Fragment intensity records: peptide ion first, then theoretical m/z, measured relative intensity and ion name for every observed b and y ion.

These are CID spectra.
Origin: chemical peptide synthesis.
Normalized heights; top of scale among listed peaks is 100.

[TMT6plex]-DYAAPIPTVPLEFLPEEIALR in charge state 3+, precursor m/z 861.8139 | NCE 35
288.203 2 y2
359.240 5 y3
470.777 2 y8(2+)
472.324 3 y4
508.260 4 b2
544.311 1 y9(2+)
579.298 22 b3
601.367 4 y5
608.832 2 y10(2+)
650.335 40 b4
713.901 51 y12(2+)
730.409 4 y6
747.387 28 b5
763.435 3 y13(2+)
813.959 2 y14(2+)
827.462 100 y7
940.546 30 y8
967.554 6 y17(2+)
1058.572 8 b8
1087.615 21 y9
1157.640 75 b9
1216.657 5 y10
1329.741 1 y11
1426.794 46 y12
1756.972 2 b14

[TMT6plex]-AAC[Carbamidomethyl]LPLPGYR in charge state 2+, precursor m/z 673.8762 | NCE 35
301.207 28 b1
338.182 1 y2
372.244 19 b2
492.257 40 y4
532.275 45 b3
605.341 5 y5
645.359 71 b4
702.393 69 y6
742.412 18 b5
815.477 18 y7
855.496 100 b6
975.508 25 y8
1009.570 6 b8
1046.545 40 y9
1172.634 14 b9

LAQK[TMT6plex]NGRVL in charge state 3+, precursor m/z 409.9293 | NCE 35
132.102 4 y1
185.128 21 b2
231.170 3 y2
279.672 7 y5(2+)
313.187 13 b3
335.726 54 b4(2+)
387.271 12 y3
392.748 21 b5(2+)
421.258 2 b6(2+)
444.293 22 y4
458.301 71 y6(2+)
499.309 5 b7(2+)
522.330 100 y7(2+)
548.843 30 b8(2+)
557.848 28 y8(2+)
558.336 77 y5

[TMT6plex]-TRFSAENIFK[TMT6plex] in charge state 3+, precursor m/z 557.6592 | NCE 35
244.163 4 b2(2+)
262.176 1 y2(2+)
317.697 1 b3(2+)
331.218 2 b1
361.213 4 b4(2+)
375.739 2 y4(2+)
376.276 36 y1
396.732 5 b5(2+)
461.253 60 b6(2+)
487.319 2 b2
518.275 54 b7(2+)
519.295 34 y7(2+)
523.344 100 y2
574.817 22 b8(2+)
592.829 1 y8(2+)
634.387 3 b3
636.428 19 y3
648.351 18 b9(2+)
670.880 2 y9(2+)
721.419 14 b4
750.471 31 y4
792.457 2 b5
879.514 2 y5
921.499 5 b6
950.551 1 y6
1035.542 10 b7
1037.583 2 y7
1148.626 3 b8
1295.695 2 b9

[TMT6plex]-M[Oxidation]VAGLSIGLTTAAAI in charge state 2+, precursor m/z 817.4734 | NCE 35
476.274 7 b2
547.311 21 b3
604.333 14 b4
660.393 7 y7
717.414 100 y8
804.449 14 b6
917.533 57 y10
1087.638 43 y12
1188.686 7 b10
1289.734 7 b11

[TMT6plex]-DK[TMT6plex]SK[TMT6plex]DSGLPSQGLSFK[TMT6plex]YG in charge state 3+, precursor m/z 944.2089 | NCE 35
345.197 12 b1
415.734 2 y5(2+)
500.787 3 y7(2+)
564.816 1 y8(2+)
573.876 8 b4(2+)
596.361 7 y3
631.390 100 b5(2+)
656.859 5 y10(2+)
674.906 10 b6(2+)
702.455 3 b2
703.416 8 b7(2+)
743.429 6 y4
759.958 76 b8(2+)
785.427 6 y13(2+)
789.487 4 b3
808.485 6 b9(2+)
830.461 28 y5
842.941 12 y14(2+)
852.001 4 b10(2+)
916.030 21 b11(2+)
1000.567 23 y7
1044.599 6 b14(2+)
1065.086 3 y16(2+)
1118.133 3 b15(2+)
1128.625 5 y8
1146.745 3 b4
1215.657 7 y9
1243.715 17 y17(2+)
1261.772 6 b5
1312.710 37 y10
1405.825 2 b7
1425.794 1 y11
1482.815 3 y12
1518.909 10 b8
1569.847 23 y13

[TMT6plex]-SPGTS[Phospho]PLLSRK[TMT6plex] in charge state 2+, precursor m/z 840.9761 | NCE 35
317.202 22 b1
376.276 24 y1
414.255 4 b2
471.276 4 b3
471.819 1 y6(2+)
532.377 4 y2
555.318 3 y7(2+)
572.324 5 b4
605.842 10 y8(2+)
619.409 21 y3
634.352 49 y9(2+)
653.342 44 b10(2+)
682.879 53 y10(2+)
732.493 13 y4
739.323 5 b5
942.630 100 y6
949.459 4 b7
1062.543 11 b8
1109.628 7 y7
1210.676 2 y8
1267.697 10 y9
1305.677 9 b10
1364.750 17 y10

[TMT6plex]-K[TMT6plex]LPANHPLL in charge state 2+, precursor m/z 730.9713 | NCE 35
342.239 8 y3
434.805 2 b4(2+)
479.298 2 y4
491.826 17 b5(2+)
560.356 100 b6(2+)
587.428 10 b1
593.341 1 y5
608.882 17 b7(2+)
664.378 3 y6
665.424 35 b8(2+)
700.512 13 b2
761.430 8 y7
868.602 4 b4
874.515 3 y8
982.645 18 b5
1119.704 28 b6